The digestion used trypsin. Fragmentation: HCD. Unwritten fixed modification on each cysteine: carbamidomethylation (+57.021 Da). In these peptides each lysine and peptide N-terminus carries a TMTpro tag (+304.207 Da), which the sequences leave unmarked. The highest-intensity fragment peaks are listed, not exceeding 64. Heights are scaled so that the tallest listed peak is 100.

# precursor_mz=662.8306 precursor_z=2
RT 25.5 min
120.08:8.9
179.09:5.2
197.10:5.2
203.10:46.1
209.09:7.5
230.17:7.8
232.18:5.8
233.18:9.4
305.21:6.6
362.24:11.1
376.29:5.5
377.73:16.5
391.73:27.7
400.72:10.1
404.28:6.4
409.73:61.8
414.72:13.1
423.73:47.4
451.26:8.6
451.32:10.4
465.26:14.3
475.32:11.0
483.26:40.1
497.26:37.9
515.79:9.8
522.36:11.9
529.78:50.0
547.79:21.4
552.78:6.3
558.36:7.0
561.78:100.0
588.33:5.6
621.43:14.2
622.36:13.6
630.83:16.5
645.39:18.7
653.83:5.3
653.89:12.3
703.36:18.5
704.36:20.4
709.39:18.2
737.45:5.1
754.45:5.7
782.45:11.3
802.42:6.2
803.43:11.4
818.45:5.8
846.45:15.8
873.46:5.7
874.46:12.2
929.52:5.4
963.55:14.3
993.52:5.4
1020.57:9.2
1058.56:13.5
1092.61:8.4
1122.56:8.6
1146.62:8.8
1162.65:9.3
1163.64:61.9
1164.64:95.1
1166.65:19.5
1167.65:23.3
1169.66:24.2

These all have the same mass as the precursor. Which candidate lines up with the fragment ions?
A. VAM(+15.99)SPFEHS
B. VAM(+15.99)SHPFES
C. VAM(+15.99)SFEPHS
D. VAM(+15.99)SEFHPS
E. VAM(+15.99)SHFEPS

The answer is VAM(+15.99)SHFEPS, option E. Matched b and y ion counts: 4 for A, 6 for B, 4 for C, 7 for D and 11 for E.

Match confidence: confident
Marked peaks:
y2	203.10
b1	404.28
b2	475.32
b3	622.36
b4	709.39
b5	846.45
b5++	423.73
b6	993.52
b6++	497.26
b7	1122.56
b7++	561.78
b3-CH4SO	558.36
b4-CH4SO	645.39
b5-CH4SO	782.45
b5-H2O++	414.72
b6-CH4SO	929.52
b7-CH4SO	1058.56
b7-H2O++	552.78
a1	376.29
a5	818.45
prec-CH4SO++	630.83
prec-H2O++	653.83
F immonium	120.08
cleaved tag	305.21